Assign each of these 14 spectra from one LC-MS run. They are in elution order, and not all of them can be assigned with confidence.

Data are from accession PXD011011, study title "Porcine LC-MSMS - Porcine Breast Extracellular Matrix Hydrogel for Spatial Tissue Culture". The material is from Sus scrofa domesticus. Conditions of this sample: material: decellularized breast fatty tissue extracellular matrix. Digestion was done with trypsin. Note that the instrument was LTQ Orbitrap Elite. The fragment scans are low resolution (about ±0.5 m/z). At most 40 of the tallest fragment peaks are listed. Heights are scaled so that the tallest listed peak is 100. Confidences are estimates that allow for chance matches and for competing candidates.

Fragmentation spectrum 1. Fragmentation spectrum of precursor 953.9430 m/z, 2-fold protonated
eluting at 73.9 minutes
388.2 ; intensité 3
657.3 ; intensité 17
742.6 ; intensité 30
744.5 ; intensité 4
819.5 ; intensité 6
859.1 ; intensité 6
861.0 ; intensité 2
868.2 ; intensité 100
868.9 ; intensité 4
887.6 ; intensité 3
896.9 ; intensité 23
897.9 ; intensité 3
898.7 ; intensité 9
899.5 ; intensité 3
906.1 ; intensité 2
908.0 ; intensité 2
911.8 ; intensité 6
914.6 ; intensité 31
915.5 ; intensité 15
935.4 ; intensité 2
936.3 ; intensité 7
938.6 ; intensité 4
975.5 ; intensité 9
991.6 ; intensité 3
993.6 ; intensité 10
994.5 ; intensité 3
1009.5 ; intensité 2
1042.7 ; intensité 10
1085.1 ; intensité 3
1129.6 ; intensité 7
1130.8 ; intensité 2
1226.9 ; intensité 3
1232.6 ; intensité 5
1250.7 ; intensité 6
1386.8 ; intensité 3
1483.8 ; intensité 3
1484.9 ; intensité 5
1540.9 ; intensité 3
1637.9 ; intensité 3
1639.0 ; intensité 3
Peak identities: 388.2 y4; 657.3 y7 +P[Oxidation]GV; 744.5 y8 +S; 914.6 y10 +P[Oxidation]G; 1042.7 y12 +GA; 1129.6 y13 +S; 1386.8 y16 +P[Oxidation]GS; 1483.8 y17 +P; 742.6 y17^2; 1540.9 y18 +G; 1637.9 y19 +P; 819.5 y19^2; 868.2 y20^2 +P; 896.9 y21^2 +G; 993.6 b12; 1250.7 b15 +P[Oxidation]GS; 859.1 y20-H2O^2; 887.6 y21-H2O^2; 975.5 b12-H2O; 1232.6 b15-H2O; 915.5 y10 13C; 994.5 b12 13C; 1130.8 y13 13C; 1639.0 y19 13C
Peptide: DGPPGPP[Oxidation]GSSGAP[Oxidation]GSP[Oxidation]GVSGPK (leaning, 70%)
Neutral mass: 1905.871 Da

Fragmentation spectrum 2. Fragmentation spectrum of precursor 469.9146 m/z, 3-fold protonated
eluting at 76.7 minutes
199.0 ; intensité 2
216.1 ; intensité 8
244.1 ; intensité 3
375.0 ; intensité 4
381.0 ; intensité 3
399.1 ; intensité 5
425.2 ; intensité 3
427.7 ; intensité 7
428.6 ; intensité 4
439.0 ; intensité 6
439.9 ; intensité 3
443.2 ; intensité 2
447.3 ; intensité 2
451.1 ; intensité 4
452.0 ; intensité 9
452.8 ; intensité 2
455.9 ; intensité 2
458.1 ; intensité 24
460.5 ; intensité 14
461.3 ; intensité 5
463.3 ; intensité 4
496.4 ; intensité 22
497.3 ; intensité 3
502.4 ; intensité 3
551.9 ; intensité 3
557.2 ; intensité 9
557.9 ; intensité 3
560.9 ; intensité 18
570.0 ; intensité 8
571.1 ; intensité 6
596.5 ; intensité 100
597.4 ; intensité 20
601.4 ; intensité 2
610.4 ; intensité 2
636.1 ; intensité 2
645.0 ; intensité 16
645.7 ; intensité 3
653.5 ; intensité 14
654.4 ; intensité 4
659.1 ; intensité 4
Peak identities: 502.4 y4; 601.4 y5 +V; 496.4 y8^2 +NEF; 560.9 y9^2 +E; 596.5 y10^2 +A; 653.5 y11^2 +N; 216.1 b2 +TN; 399.1 b4-NH3
Peptide: TNAENEFVNIKK isolated at M+1 (confident, 99%)
Mods: none
Molecular formula: C61H99N17O21
Monoisotopic mass: 1405.7201 Da
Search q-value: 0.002
Neutral mass: 1406.722 Da (M+1 peak)
Stretches of unproven order: N5-F7, N9-K12

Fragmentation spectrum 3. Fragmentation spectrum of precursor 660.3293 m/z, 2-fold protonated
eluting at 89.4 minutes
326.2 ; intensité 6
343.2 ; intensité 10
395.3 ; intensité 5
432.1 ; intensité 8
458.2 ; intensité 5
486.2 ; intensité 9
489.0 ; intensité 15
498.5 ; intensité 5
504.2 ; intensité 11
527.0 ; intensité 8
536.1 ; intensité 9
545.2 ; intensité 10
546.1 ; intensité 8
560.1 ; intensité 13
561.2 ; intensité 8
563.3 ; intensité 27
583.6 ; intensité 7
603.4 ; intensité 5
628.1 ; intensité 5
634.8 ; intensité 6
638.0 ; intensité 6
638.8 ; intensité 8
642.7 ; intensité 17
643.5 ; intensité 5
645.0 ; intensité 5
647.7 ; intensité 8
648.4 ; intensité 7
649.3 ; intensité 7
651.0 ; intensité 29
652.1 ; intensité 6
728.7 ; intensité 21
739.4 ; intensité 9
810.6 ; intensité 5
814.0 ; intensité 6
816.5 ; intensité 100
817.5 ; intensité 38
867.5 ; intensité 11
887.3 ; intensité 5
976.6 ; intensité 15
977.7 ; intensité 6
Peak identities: 563.3 y5; 816.5 y8 +PGV; 976.6 y9 +C[Carbamidomethyl]; 489.0 y9^2; 504.2 b4; 326.2 b3-H2O; 486.2 b4-H2O; 739.4 b7-H2O; 545.2 y10^2 or y5-H2O; 817.5 y8 13C; 977.7 y9 13C
Peptide: ETLC[Carbamidomethyl]PGVTDISK (fairly confident, 90%)
Mods: carbamidomethylation on C4
Molecular formula: C55H94N14O21S
Monoisotopic mass: 1318.6439 Da
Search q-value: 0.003
Neutral mass: 1318.644 Da
Stretches of unproven order: E1-L3, P5-V7, T8-K12

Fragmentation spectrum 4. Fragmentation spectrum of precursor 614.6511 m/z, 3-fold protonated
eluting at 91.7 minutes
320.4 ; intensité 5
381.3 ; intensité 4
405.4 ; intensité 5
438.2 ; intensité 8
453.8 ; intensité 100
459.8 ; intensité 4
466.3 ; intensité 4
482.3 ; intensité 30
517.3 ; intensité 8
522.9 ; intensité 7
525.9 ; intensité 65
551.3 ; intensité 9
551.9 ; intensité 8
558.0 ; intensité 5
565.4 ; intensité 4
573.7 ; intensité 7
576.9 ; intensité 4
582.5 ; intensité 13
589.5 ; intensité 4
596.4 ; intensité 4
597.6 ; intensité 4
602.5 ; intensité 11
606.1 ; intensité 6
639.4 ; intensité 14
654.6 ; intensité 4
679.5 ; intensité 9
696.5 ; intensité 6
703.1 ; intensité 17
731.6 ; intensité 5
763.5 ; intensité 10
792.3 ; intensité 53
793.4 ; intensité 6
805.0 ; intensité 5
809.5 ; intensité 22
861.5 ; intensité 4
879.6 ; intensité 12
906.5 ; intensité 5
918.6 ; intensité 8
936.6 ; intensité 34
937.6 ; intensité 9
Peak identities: 639.4 y7; 320.4 y7^2; 696.5 y8 +G; 809.5 y9 +P[Oxidation]; 405.4 y9^2; 906.5 y10 +P; 453.8 y10^2; 482.3 y11^2 +G; 525.9 y12^2 +S; 582.5 y13^2 +I; 654.6 y15^2 +SG; 703.1 y16^2 +P; 731.6 y17^2 +G; 381.3 b4; 438.2 b5 +G; 679.5 b8 +PSG; 792.3 b9 +I; 879.6 b10 +S; 936.6 b11 +G; 602.5 b14^2 +PP[Oxidation]G; 861.5 b10-H2O; 918.6 b11-H2O; 793.4 b9 13C; 937.6 b11 13C
Peptide: IGPP[Oxidation]GPSGISGPP[Oxidation]GPP[Oxidation]GPAGK (tentative, 60%)
Neutral mass: 1840.931 Da

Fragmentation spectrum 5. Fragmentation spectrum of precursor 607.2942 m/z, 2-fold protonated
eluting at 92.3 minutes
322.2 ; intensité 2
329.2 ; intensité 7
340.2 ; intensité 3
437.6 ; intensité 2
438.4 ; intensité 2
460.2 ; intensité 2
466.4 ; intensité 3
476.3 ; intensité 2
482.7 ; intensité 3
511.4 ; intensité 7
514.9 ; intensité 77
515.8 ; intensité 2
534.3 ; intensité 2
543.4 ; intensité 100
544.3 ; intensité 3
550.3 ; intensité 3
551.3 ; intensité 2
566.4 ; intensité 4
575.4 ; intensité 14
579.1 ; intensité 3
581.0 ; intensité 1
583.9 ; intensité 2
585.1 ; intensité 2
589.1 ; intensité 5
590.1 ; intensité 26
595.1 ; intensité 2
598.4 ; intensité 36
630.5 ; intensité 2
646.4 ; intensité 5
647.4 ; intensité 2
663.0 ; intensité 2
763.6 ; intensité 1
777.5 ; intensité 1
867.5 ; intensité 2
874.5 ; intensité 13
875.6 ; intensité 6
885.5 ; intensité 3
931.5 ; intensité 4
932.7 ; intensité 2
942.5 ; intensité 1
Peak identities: 329.2 y3 +GPR; 646.4 y6 +GLM[Oxidation]; 874.5 y8 +PM; 931.5 y9 +G; 466.4 y9^2; 514.9 y10^2 +P; 543.4 y11^2 +G; 340.2 b5; 885.5 b10; 322.2 b5-H2O; 550.3 b7-H2O; 867.5 b10-H2O; 598.4 prec-H2O^2; 647.4 y6 13C; 875.6 y8 13C; 932.7 y9 13C
Peptide: GAGPGPMGLM[Oxidation]GPR (fairly confident, 95%)
Mods: oxidation on M10
Molecular formula: C50H84N16O15S2
Monoisotopic mass: 1212.5743 Da
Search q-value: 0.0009
Protein: Alpha2 chain of type I collagen (COL1A2, A0A1S7J1Y9)
Neutral mass: 1212.574 Da
Stretches of unproven order: G1-A2, P6-M7, G8-M10, G11-R13

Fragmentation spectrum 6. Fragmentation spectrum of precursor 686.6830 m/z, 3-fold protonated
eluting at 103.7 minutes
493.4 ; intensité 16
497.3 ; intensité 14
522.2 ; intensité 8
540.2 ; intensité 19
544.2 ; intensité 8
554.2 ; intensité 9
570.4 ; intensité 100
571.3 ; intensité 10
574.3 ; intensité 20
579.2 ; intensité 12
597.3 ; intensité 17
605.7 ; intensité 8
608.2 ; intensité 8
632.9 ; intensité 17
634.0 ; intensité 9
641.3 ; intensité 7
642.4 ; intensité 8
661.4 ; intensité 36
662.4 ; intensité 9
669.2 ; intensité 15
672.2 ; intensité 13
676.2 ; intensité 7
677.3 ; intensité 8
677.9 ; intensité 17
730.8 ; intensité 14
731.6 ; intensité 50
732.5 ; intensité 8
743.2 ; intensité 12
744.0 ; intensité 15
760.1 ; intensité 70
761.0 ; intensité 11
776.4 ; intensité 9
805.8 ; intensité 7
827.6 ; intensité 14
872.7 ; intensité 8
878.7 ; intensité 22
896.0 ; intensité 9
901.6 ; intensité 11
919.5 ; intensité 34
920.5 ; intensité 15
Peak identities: 574.3 y6; 661.4 y7 +S; 493.4 y11^2; 570.4 y13^2 +PG; 731.6 y17^2; 760.1 y18^2 +G; 872.7 y20^2 +PQ; 540.2 b6; 597.3 b7 +G; 919.5 b11; 878.7 b21^2; 677.3 b8-NH3; 522.2 b6-H2O or y12^2; 662.4 y7 13C; 920.5 b11 13C
Peptide: GSP[Oxidation]GPQGPPGAPGPGGISGITGAR (doubtful, 35%)
Neutral mass: 2057.027 Da

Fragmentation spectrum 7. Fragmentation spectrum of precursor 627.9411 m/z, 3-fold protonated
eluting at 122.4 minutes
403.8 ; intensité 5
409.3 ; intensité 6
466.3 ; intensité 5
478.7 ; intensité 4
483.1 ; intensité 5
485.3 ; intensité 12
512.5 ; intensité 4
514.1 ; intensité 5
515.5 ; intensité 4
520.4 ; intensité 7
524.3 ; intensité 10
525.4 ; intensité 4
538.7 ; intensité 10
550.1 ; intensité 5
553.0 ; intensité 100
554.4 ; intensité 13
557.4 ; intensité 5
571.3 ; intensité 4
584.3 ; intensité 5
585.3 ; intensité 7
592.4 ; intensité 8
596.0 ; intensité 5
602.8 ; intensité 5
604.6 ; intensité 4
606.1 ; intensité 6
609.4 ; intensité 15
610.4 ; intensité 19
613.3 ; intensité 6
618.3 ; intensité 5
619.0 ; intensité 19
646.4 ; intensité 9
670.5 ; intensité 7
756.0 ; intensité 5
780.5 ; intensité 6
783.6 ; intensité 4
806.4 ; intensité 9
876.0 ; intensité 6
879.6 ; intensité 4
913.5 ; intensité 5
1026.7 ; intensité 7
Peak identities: 646.4 y5; 806.4 y6 +C[Carbamidomethyl]; 485.3 y7^2 +Y; 592.4 y9^2 +DV; 913.5 b8; 538.7 b9^2 +Y; 619.0 b10^2 +C[Carbamidomethyl]; 876.0 b14^2
Peptide: APHETYDVYC[Carbamidomethyl]YVDHL (leaning, 80%)
Neutral mass: 1880.801 Da

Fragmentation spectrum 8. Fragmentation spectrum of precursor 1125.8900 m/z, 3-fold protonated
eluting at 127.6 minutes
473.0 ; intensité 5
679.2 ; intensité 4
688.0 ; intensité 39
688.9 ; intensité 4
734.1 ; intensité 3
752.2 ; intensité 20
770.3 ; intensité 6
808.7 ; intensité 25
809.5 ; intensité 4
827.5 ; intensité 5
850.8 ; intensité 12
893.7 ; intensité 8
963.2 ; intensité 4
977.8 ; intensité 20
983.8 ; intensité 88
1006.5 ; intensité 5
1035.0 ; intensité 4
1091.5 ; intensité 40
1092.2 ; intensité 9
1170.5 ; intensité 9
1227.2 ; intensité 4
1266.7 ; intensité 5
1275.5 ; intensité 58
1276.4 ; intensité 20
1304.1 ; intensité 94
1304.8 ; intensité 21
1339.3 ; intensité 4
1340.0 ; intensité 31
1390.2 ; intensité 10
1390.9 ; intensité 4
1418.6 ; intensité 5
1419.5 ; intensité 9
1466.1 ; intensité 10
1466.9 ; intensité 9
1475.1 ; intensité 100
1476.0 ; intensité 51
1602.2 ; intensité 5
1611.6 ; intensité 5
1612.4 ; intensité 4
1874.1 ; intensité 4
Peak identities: 473.0 y9^2; 688.0 y13^2; 808.7 y16^2 +LGA; 893.7 y18^2 +GI; 1006.5 y20^2 +PQ; 1035.0 y21^2 +G; 1091.5 y22^2 +P[Oxidation]; 1170.5 y24^2 +GT; 1275.5 y26^2 +PP[Oxidation]; 850.8 y26^3; 1304.1 y27^2 +G; 1339.3 y28^2 +A; 1390.2 y29^2 +T; 1418.6 y30^2 +G; 1475.1 y31^2 +P[Oxidation]; 983.8 y31^3; 1611.6 y34^2 +SGE; 770.3 b9; 827.5 b10 +G; 1874.1 b21; 1602.2 y34-H2O^2; 752.2 b9-H2O or y15^2; 1466.1 y31-H2O^2 or y31-NH3^2
Peptide: GPSGEP[Oxidation]GTAGPP[Oxidation]GTP[Oxidation]GPQGILGAP[Oxidation]GFLGLP[Oxidation]GSRGER (doubtful, 35%)
Neutral mass: 3374.648 Da

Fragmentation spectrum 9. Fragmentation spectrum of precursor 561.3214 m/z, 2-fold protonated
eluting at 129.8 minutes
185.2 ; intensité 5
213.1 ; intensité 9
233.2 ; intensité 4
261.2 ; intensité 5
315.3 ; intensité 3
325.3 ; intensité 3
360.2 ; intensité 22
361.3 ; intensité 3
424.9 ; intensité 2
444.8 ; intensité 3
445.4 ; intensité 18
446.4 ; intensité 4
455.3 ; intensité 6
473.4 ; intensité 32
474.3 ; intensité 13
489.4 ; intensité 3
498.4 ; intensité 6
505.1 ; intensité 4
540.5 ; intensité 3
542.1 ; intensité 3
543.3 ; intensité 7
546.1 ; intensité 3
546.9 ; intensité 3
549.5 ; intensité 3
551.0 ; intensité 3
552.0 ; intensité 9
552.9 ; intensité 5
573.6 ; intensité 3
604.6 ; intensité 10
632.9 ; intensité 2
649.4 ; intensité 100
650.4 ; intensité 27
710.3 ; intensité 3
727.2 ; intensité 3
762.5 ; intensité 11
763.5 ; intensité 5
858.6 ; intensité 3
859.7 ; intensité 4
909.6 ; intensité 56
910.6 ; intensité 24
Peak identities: 649.4 y5; 325.3 y5^2; 762.5 y6 +I; 909.6 y7 +F; 213.1 b2 +LV; 360.2 b3 +F; 473.4 b4 +I; 185.2 a2; 445.4 a4; 361.3 b3 13C; 474.3 b4 13C; 650.4 y5 13C; 763.5 y6 13C; 910.6 y7 13C
Peptide: LVFIPTEFR (confident, 99%)
Mods: none
Molecular formula: C55H84N12O13
Monoisotopic mass: 1120.6281 Da
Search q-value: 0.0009
Neutral mass: 1120.628 Da
Stretches of unproven order: L1-V2, P5-R9

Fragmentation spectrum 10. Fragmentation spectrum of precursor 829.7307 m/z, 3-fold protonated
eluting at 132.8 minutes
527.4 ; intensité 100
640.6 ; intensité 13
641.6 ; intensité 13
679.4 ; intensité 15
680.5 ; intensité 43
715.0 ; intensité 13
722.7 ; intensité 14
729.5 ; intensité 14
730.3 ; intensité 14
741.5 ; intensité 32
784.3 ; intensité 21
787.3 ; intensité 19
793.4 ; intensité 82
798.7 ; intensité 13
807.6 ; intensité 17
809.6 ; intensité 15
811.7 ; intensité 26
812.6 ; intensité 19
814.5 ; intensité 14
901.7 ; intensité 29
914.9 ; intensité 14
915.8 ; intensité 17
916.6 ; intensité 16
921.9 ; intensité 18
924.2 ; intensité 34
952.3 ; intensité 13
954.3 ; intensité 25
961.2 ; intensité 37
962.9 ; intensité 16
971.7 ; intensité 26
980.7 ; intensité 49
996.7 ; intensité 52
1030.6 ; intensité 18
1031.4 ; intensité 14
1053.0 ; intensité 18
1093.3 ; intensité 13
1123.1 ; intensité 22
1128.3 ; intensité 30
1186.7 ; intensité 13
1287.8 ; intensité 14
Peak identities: 527.4 y5; 640.6 y6 +L; 741.5 y7 +T; 901.7 y8 +C[Carbamidomethyl]; 1030.6 y9 +E; 793.4 b12^2; 924.2 b14^2 +C[Carbamidomethyl]T; 980.7 b15^2 +L; 1128.3 b18^2 +PVV; 914.9 b14-H2O^2; 784.3 y13^2 or b12-H2O^2
Peptide: LETC[Carbamidomethyl]FLRYEDEEC[Carbamidomethyl]TLPVVGR isolated at M+1 (fairly confident, 90%)
Mods: carbamidomethylation on C4 and carbamidomethylation on C13
Molecular formula: C107H168N28O36S2
Monoisotopic mass: 2485.1617 Da
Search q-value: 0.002
Neutral mass: 2486.170 Da (M+1 peak)
Stretches of unproven order: L1-E11, P16-V18, G19-R20

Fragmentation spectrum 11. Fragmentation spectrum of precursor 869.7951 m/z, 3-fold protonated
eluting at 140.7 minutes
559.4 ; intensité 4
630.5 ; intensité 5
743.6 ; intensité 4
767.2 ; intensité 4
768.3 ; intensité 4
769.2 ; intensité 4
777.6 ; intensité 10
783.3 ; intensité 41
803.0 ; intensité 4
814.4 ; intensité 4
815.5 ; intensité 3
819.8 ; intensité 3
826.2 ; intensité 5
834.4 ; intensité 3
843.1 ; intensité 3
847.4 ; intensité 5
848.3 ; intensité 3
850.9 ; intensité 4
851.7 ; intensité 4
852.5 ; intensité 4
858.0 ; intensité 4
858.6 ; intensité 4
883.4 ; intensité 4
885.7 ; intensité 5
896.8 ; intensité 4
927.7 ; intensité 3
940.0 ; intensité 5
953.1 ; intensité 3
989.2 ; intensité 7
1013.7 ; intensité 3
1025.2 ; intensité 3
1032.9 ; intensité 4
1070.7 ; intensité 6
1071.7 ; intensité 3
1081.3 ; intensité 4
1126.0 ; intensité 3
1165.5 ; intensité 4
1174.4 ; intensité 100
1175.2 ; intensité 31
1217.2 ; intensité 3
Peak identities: 559.4 y5; 743.6 y7 +IA; 885.7 y9 +AA; 1013.7 y10 +Q; 1070.7 y11 +G; 1032.9 y22^2; 1174.4 y25^2 +PGE; 783.3 y25^3; 769.2 b16^2; 1081.3 b23^2; 777.6 y25-H2O^3 or y25-NH3^3; 1071.7 y11 13C
Peptide: MQPGESVLIHSGSGGVGQAAIAIALSR isolated at M+1 (confident, 98%)
Mods: none
Molecular formula: C111H188N34O36S
Monoisotopic mass: 2605.3646 Da
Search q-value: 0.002
Neutral mass: 2606.363 Da (M+1 peak)
Stretches of unproven order: M1-Q2, P3-E5, S6-V16, I21-A22, A24-R27

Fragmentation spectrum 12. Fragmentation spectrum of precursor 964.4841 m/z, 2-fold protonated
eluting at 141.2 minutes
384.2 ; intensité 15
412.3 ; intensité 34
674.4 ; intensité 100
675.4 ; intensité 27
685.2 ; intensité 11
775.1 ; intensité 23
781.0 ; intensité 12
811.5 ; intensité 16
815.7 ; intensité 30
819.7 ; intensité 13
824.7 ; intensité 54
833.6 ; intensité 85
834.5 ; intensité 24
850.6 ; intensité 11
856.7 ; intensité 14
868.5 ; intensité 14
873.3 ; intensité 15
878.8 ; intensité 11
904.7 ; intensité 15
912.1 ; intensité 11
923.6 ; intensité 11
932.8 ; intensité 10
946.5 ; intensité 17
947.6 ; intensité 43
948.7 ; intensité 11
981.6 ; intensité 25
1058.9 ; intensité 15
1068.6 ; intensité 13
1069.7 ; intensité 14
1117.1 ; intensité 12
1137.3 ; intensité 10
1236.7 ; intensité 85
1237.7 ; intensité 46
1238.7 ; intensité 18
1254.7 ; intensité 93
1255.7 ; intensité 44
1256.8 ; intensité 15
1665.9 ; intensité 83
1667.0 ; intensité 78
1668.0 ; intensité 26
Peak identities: 674.4 y6; 947.6 y9 +SSV; 811.5 b7; 868.5 b8 +G; 981.6 b9 +L; 1068.6 b10 +S; 1254.7 b12 +SV; 1665.9 b16; 833.6 b16^2; 856.7 y16-H2O^2; 850.6 b8-H2O; 1236.7 b12-H2O; 675.4 y6 13C; 948.7 y9 13C; 1237.7 b12-H2O 13C; 1255.7 b12 13C; 1667.0 b16 13C
Peptide: VVHC[Carbamidomethyl]SDLGLSSVPSNIPF (fairly confident, 90%)
Mods: carbamidomethylation on C4
Molecular formula: C85H134N22O27S
Monoisotopic mass: 1926.9509 Da
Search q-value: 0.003
Protein: Asporin (ASPN, A0A8D1VZA0)
Neutral mass: 1926.954 Da
Stretches of unproven order: V1-L7, S11-V12, P13-I16, P17-F18

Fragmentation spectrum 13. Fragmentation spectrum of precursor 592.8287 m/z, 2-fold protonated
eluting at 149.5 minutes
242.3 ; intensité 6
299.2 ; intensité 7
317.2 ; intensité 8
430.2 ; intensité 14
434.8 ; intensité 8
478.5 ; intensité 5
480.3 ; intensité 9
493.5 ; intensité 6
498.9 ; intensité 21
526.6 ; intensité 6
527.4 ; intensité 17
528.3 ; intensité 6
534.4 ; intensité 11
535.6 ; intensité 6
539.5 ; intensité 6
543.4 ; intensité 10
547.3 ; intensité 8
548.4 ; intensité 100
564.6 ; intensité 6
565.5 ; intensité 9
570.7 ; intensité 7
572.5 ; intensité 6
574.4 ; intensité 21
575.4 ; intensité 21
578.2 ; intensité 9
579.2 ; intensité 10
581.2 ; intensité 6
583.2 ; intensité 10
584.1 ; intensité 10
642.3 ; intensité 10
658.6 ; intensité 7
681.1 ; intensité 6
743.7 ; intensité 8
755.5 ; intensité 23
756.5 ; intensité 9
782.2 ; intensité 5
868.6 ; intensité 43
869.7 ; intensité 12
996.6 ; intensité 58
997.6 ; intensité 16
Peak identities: 317.2 y3 +QVA; 430.2 y4 +I; 543.4 y5 +L; 658.6 y6 +D; 527.4 b5; 642.3 b6 +D; 755.5 b7 +L; 868.6 b8 +I; 996.6 b9 +Q; 299.2 y3-H2O; 584.1 prec-H2O^2; 528.3 b5 13C; 756.5 b7 13C; 869.7 b8 13C; 997.6 b9 13C
Peptide: LDIGQDLIQVA (confident, 99%)
Mods: none
Molecular formula: C52H89N13O18
Monoisotopic mass: 1183.6449 Da
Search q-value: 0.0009
Neutral mass: 1183.643 Da
Stretches of unproven order: L1-Q5, V10-A11

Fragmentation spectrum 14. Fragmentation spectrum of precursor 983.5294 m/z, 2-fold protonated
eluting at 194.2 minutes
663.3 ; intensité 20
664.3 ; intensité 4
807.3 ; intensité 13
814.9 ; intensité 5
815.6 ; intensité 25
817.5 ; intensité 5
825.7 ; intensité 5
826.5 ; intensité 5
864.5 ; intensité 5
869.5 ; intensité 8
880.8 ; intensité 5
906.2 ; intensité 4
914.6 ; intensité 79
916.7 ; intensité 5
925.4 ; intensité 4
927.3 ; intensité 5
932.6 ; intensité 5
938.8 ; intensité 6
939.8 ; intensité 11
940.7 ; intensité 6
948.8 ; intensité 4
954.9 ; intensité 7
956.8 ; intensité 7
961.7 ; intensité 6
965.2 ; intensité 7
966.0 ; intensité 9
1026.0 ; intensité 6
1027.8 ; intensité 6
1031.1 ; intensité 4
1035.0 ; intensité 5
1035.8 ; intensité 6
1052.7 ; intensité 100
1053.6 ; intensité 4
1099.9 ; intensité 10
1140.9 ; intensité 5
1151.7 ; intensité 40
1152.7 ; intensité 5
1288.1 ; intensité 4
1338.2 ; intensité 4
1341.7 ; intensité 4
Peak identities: 815.6 y8; 914.6 y9 +V; 1027.8 y10 +I; 1140.9 y11 +L; 826.5 b8; 1052.7 b10 +LI; 1151.7 b11 +V; 1053.6 b10 13C; 1152.7 b11 13C
Peptide: NADPGELELIVPSPAFILA (tentative, 60%)
Neutral mass: 1965.044 Da